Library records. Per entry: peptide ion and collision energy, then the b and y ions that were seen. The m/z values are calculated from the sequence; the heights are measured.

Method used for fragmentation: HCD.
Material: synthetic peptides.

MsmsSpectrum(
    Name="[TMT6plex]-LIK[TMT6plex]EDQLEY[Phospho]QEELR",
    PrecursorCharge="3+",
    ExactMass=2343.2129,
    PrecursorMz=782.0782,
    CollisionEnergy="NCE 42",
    msms=[(175.12, 74, "y1"), (288.20, 62, "y2"), (343.25, 55, "b1"), (407.30, 11, "b3^2"), (417.25, 18, "y3"), (456.34, 21, "b2"), (471.82, 10, "b4^2"), (529.34, 100, "b5^2"), (546.29, 7, "y4"), (593.37, 34, "b6^2"), (649.91, 19, "b7^2"), (674.35, 5, "y5"), (714.43, 38, "b8^2"), (835.94, 8, "b9^2"), (899.97, 4, "b10^2"), (917.38, 9, "y6"), (944.95, 3, "y12^2"), (1046.42, 3, "y7"), (1057.67, 4, "b5"), (1085.56, 3, "b13^2"), (1159.50, 5, "y8"), (1402.59, 3, "y10")]
)

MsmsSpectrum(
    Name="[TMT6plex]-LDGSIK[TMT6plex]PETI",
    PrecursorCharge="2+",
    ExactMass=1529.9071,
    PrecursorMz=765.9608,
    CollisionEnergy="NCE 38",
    msms=[(233.15, 5, "y2"), (343.25, 32, "b1"), (362.19, 1, "y3"), (458.28, 86, "b2"), (459.24, 9, "y4"), (515.30, 9, "b3"), (536.84, 100, "b6^2"), (585.37, 3, "b7^2"), (602.33, 35, "b4"), (649.89, 63, "b8^2"), (700.41, 21, "b9^2"), (715.42, 34, "b5"), (816.50, 26, "y5"), (929.59, 5, "y6"), (1016.62, 3, "y7"), (1072.68, 7, "b6"), (1073.64, 24, "y8"), (1188.67, 16, "y9")]
)

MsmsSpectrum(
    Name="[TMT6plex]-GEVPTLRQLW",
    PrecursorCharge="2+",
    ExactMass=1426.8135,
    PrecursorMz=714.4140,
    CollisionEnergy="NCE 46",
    msms=[(205.10, 11, "y1"), (287.19, 15, "b1"), (318.18, 2, "y2"), (416.23, 100, "b2"), (491.80, 9, "b7^2"), (515.30, 88, "b3"), (555.83, 3, "b8^2"), (602.34, 5, "y4"), (612.36, 12, "b4"), (713.40, 39, "b5"), (715.42, 4, "y5"), (826.49, 13, "b6"), (913.53, 16, "y7"), (982.59, 2, "b7"), (1012.59, 12, "y8"), (1141.64, 2, "y9")]
)

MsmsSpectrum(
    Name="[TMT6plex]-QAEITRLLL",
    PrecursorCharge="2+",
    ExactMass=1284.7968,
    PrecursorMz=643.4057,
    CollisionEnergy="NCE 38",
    msms=[(132.10, 5, "y1"), (245.19, 19, "y2"), (358.23, 11, "b1"), (429.27, 4, "b2"), (464.77, 100, "b6^2"), (521.32, 77, "b7^2"), (558.31, 13, "b3"), (577.86, 30, "b8^2"), (615.42, 4, "y5"), (671.39, 12, "b4"), (728.50, 5, "y6"), (772.44, 4, "b5"), (857.55, 3, "y7"), (928.54, 23, "b6"), (1041.63, 15, "b7"), (1154.71, 2, "b8")]
)

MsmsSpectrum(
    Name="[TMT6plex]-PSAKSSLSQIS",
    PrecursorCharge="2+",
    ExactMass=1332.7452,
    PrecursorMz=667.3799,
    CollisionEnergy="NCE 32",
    msms=[(219.13, 9, "y2"), (347.19, 6, "y3"), (350.71, 8, "b5^2"), (394.23, 7, "b6^2"), (450.77, 13, "b7^2"), (485.29, 16, "b3"), (494.29, 13, "b8^2"), (558.32, 100, "b9^2"), (613.39, 34, "b4"), (614.86, 34, "b10^2"), (700.42, 16, "b5"), (787.45, 24, "b6"), (900.54, 39, "b7"), (987.57, 31, "b8"), (1115.63, 23, "b9")]
)

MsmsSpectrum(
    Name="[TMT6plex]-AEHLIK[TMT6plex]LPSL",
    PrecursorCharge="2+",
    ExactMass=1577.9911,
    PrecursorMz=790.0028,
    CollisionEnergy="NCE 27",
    msms=[(301.21, 6, "b1"), (316.19, 6, "y3"), (429.27, 3, "y4"), (430.25, 14, "b2"), (567.31, 8, "b3"), (575.38, 3, "y8^2"), (575.87, 25, "b6^2"), (632.41, 100, "b7^2"), (639.90, 2, "y9^2"), (680.39, 11, "b4"), (680.94, 4, "b8^2"), (724.46, 11, "b9^2"), (786.53, 11, "y5"), (793.48, 10, "b5"), (899.61, 8, "y6"), (1012.70, 4, "y7"), (1149.76, 5, "y8"), (1263.82, 3, "b7"), (1278.80, 2, "y9")]
)

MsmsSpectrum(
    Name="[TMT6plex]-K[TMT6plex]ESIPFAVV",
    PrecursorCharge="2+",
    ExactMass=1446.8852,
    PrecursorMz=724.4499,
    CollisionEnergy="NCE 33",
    msms=[(217.15, 4, "y2"), (458.80, 30, "b4^2"), (507.32, 9, "b5^2"), (532.31, 7, "y5"), (580.86, 44, "b6^2"), (587.43, 1, "b1"), (616.38, 100, "b7^2"), (665.91, 47, "b8^2"), (716.47, 1, "b2"), (803.50, 4, "b3"), (916.59, 11, "b4"), (1160.71, 2, "b6"), (1231.75, 3, "b7")]
)

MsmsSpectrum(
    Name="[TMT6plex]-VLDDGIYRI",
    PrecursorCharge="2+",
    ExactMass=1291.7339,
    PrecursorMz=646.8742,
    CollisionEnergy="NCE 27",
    msms=[(132.10, 1, "y1"), (288.20, 3, "y2"), (329.24, 24, "b1"), (442.32, 7, "b2"), (451.27, 3, "y3"), (557.35, 71, "b3"), (581.33, 39, "b8^2"), (621.37, 100, "y5"), (672.38, 100, "b4"), (729.40, 4, "b5"), (736.40, 55, "y6"), (842.48, 18, "b6"), (964.51, 13, "y8")]
)

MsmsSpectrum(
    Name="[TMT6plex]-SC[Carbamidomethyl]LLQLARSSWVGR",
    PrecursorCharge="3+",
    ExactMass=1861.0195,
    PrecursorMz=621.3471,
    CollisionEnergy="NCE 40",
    msms=[(175.12, 85, "y1"), (232.14, 16, "y2"), (317.20, 13, "b1"), (331.21, 13, "y3"), (424.23, 4, "y7^2"), (459.75, 5, "y8^2"), (477.23, 71, "b2"), (580.32, 8, "y10^2"), (586.34, 14, "b8^2"), (590.32, 100, "b3"), (604.32, 21, "y5"), (629.86, 6, "b9^2"), (636.86, 9, "y11^2"), (673.38, 40, "b10^2"), (691.35, 58, "y6"), (693.40, 14, "y12^2"), (703.40, 68, "b4"), (766.42, 38, "b11^2"), (773.42, 15, "y13^2"), (815.95, 11, "b12^2"), (831.46, 64, "b5"), (844.46, 26, "b13^2"), (944.54, 15, "b6"), (1345.75, 6, "b10"), (1531.83, 4, "b11")]
)

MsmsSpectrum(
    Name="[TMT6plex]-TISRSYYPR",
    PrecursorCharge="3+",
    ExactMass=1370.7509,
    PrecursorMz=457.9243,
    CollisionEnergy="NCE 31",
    msms=[(136.59, 3, "y2^2"), (175.12, 100, "y1"), (218.12, 2, "y3^2"), (272.17, 86, "y2"), (299.65, 1, "y4^2"), (331.22, 69, "b1"), (344.22, 48, "b4^2"), (387.74, 36, "b5^2"), (421.22, 5, "y6^2"), (435.24, 60, "y3"), (444.30, 62, "b2"), (464.74, 13, "y7^2")]
)

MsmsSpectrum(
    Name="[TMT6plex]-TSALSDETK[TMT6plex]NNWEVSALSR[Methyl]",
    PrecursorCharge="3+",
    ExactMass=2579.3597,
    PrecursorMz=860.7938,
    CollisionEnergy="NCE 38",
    msms=[(189.13, 100, "y1"), (276.17, 16, "y2"), (331.22, 54, "b1"), (389.25, 8, "y3"), (418.25, 34, "b2"), (460.29, 12, "y4"), (489.29, 59, "b3"), (547.32, 31, "y5"), (602.37, 46, "b4"), (646.39, 44, "y6"), (689.40, 20, "b5"), (696.39, 29, "b9^2"), (753.41, 26, "b10^2"), (773.93, 8, "y11^2"), (775.43, 38, "y7"), (804.43, 72, "b6"), (810.44, 54, "b11^2"), (824.45, 16, "y12^2"), (888.98, 37, "y13^2"), (903.48, 13, "b12^2"), (933.47, 24, "b7"), (946.49, 15, "y14^2"), (961.51, 18, "y8"), (968.00, 34, "b13^2"), (990.01, 12, "y15^2"), (1017.53, 8, "b14^2"), (1034.52, 13, "b8"), (1046.55, 12, "y16^2"), (1061.05, 10, "b15^2"), (1075.55, 21, "y9"), (1189.60, 25, "y10"), (1196.62, 12, "b18^2")]
)

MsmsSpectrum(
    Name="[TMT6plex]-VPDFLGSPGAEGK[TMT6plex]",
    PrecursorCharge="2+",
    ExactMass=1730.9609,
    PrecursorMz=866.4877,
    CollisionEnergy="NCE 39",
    msms=[(329.24, 100, "b1"), (376.28, 25, "y1"), (394.23, 4, "y6^2"), (433.30, 40, "y2"), (541.32, 45, "b3"), (562.34, 15, "y3"), (633.38, 9, "y4"), (688.39, 14, "b4"), (690.40, 6, "y5"), (702.37, 4, "y12^2"), (787.45, 89, "y6"), (801.47, 8, "b5"), (874.48, 17, "y7"), (931.50, 29, "y8"), (945.52, 11, "b7"), (1044.59, 10, "y9"), (1191.66, 16, "y10"), (1306.68, 6, "y11"), (1356.70, 3, "b12"), (1403.74, 35, "y12")]
)

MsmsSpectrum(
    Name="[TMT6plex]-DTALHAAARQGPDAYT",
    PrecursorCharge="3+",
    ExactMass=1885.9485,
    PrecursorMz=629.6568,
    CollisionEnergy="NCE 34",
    msms=[(120.07, 10, "y1"), (283.13, 8, "y2"), (345.20, 6, "b1"), (384.22, 30, "b5^2"), (419.73, 14, "b6^2"), (446.24, 5, "b2"), (455.25, 7, "b7^2"), (490.77, 2, "b8^2"), (517.28, 27, "b3"), (568.82, 6, "b9^2"), (630.37, 55, "b4"), (632.85, 2, "b10^2"), (661.36, 7, "b11^2"), (767.40, 100, "b13^2"), (802.92, 34, "b14^2"), (884.45, 4, "b15^2"), (907.43, 1, "y8"), (978.46, 3, "y9"), (1049.50, 7, "y10"), (1120.54, 8, "y11")]
)

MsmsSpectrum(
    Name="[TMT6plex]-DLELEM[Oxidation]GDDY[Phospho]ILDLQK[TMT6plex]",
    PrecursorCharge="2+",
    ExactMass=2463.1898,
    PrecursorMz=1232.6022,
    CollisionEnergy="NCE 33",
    msms=[(345.20, 48, "b1"), (376.28, 66, "y1"), (458.28, 28, "b2"), (504.33, 43, "y2"), (587.32, 72, "b3"), (617.42, 100, "y3"), (700.41, 40, "b4"), (732.45, 34, "y4"), (829.45, 65, "b5"), (845.53, 26, "y5"), (958.61, 10, "y6"), (976.49, 14, "b6"), (1033.51, 5, "b7"), (1148.53, 16, "b8"), (1263.56, 12, "b9"), (1316.67, 25, "y8"), (1488.72, 20, "y10"), (1847.79, 6, "b13"), (1877.88, 7, "y13")]
)